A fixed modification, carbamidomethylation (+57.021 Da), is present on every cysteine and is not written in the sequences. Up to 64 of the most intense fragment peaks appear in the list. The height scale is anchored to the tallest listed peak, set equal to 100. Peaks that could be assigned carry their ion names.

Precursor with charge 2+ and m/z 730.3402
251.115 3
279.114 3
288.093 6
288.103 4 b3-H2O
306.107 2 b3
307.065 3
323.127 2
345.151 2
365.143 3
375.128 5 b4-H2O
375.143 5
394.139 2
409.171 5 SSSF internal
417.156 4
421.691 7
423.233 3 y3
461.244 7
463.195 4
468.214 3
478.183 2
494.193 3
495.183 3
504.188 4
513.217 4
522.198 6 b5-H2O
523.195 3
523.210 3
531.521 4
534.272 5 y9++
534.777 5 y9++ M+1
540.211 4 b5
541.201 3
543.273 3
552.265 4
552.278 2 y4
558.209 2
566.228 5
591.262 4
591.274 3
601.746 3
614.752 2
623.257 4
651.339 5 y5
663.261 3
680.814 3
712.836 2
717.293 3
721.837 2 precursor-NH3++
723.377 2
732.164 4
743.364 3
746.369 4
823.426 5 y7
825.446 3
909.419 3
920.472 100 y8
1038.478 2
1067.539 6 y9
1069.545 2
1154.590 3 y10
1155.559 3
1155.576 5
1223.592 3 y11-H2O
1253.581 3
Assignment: MSSSFPTAVETFR
Certainty: secure, 99%
Modifications: none
Chemical formula: C64H98N16O21S
Theoretical neutral mass: 1458.6813 Da
Error: -10.6 ppm
Intensity explained: 51%
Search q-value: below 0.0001
Precursor neutral mass: 1458.666 Da
Stretches of unproven order: M1-S3, T7-A8, T11-R13

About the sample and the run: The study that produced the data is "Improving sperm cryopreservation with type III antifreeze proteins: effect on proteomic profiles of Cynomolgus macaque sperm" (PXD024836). Sample details: organism: Macaca fascicularis; material: sperm. The proteins had been digested by trypsin. Measured on timsTOF Pro.